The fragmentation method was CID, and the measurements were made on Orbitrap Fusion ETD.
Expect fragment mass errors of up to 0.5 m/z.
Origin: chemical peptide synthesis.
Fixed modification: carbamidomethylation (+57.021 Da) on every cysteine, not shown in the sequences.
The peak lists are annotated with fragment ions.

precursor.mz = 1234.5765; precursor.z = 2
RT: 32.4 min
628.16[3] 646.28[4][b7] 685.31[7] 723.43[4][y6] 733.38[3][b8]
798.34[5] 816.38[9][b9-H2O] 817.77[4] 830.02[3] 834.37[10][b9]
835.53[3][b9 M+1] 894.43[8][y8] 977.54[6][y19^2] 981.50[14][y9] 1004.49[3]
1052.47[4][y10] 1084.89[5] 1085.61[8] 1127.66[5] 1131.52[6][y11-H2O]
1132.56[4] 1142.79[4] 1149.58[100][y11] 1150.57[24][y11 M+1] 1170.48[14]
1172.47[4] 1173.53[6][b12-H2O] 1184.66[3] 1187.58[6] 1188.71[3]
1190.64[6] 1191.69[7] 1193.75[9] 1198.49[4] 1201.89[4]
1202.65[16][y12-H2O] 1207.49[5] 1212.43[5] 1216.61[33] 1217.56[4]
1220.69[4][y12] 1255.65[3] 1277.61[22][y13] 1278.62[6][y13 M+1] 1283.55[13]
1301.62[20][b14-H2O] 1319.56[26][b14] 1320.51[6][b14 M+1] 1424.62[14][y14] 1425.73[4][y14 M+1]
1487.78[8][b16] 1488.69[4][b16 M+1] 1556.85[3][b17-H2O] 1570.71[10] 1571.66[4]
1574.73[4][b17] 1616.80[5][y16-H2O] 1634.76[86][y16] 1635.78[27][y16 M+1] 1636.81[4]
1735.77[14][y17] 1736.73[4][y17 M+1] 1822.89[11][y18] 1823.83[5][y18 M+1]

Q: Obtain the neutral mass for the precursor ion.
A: Applying (m/z − 1.00728) × 2 yields 2467.138 Da.

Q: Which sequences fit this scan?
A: {"ALDSGAMSTPLM[Oxidation]GAPASGNM[Oxidation]STLQK": "99%"}

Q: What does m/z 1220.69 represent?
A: m/z 1220.69 is assigned as y12, that is, the last 12 residues (APASGNMSTLQK), charge 1+.

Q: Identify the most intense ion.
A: That's y11 at m/z 1149.58, in other words the last 11 residues (PASGNMSTLQK), charge 1+.